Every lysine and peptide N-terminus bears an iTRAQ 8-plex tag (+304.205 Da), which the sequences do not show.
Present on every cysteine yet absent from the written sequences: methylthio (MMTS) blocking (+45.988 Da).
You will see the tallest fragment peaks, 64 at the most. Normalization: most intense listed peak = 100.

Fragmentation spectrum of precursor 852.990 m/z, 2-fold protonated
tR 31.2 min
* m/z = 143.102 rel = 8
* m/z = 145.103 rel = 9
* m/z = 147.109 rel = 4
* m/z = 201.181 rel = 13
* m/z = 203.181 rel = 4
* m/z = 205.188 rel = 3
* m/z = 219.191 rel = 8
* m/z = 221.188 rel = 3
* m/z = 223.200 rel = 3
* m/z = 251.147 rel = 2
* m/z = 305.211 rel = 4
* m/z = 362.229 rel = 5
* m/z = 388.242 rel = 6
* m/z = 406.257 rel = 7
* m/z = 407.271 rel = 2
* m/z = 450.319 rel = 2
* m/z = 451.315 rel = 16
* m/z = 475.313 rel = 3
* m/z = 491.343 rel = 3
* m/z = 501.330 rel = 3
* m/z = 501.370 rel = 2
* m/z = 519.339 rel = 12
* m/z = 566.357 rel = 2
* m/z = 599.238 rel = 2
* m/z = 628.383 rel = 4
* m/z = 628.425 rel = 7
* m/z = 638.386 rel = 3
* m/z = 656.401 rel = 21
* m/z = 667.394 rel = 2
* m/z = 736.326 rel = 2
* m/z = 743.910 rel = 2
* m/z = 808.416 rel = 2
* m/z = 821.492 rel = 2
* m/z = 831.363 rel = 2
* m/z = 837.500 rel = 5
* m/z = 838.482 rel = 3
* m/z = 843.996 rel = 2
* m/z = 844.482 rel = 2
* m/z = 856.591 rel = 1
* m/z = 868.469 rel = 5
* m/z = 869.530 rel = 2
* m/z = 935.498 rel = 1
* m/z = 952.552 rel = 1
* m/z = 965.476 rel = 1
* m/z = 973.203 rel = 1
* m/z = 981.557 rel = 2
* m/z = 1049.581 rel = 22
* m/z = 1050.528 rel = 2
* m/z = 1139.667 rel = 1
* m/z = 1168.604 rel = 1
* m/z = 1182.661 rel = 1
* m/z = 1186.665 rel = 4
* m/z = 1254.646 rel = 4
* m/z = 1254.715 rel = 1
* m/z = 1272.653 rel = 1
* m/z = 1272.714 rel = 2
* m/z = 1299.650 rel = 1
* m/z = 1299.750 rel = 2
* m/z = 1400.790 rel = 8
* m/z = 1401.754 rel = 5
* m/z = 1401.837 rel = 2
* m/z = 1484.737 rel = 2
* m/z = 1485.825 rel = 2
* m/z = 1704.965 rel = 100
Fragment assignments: 451.315 is y1, 667.394 is y3, 837.500 is y5, 1049.581 is y7, 406.257 is b1, 519.339 is b2, 656.401 is b3, 868.469 is b5, 981.557 is b6, 1254.646 is b9, 935.498 is y6-NH3, 1168.604 is y8-H2O, 501.330 is b2-H2O, 638.386 is b3-H2O, 491.343 is a2, 843.996 is precursor-H2O++, 844.482 is precursor-NH3++, 1704.965 is precursor, 305.211 is tag ion
Proposed peptides:
1. TLHPDLGTDK (99%)
Modifications: only the fixed ones; Elemental formula: C61[13C]14H125N19[15N]2O23; Calculated monoisotopic mass: 1703.9668 Da; Cleavages seen: 7 of 9; Taxon: Homo sapiens; Observed mass: 1703.965 Da; Residues the ladder does not order: P4-D5, T8-D9

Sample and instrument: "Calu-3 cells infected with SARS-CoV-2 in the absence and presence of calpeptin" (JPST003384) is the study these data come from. The sample originates from Homo sapiens. Sample conditions: strain: Calu-3; material: cells. The digestion used trypsin. The mass spectrometer used for acquisition was TripleTOF 5600.